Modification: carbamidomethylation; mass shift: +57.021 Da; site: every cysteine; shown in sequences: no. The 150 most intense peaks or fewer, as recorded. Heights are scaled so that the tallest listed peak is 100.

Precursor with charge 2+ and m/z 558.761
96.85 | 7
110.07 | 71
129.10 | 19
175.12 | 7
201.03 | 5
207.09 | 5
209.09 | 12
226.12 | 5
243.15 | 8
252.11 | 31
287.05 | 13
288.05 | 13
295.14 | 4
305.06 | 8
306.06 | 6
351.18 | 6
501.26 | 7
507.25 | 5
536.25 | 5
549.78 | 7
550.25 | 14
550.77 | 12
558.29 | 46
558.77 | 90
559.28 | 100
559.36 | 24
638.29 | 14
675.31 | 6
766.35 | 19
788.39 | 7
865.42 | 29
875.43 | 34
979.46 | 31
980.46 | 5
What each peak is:
  175.12 y1 +R
  638.29 y5
  766.35 y6 +Q
  865.42 y7 +V
  979.46 y8 +N
  252.11 b2 +HN
  351.18 b3 +V
  536.25 b5 +QG
  550.25 precursor-NH3²⁺
  110.07 imm H
  980.46 y8 isotope
Peptide matches: {"HNVQGEYNR": "high, 99%"}
PTMs: none
Elemental formula: C46H69N17O16
Protein match: Peptide chain release factor RF-3 (PA4390, Q9HW14)
Stretches of unproven order: E6-N8

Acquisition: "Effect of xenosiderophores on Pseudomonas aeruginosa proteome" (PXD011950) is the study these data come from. Species: Pseudomonas aeruginosa PAO1. Experimental condition: strain: PAO1; material: cell lysate; medium: iron-starvation medium. The protease here was trypsin. Acquisition was done on Q Exactive.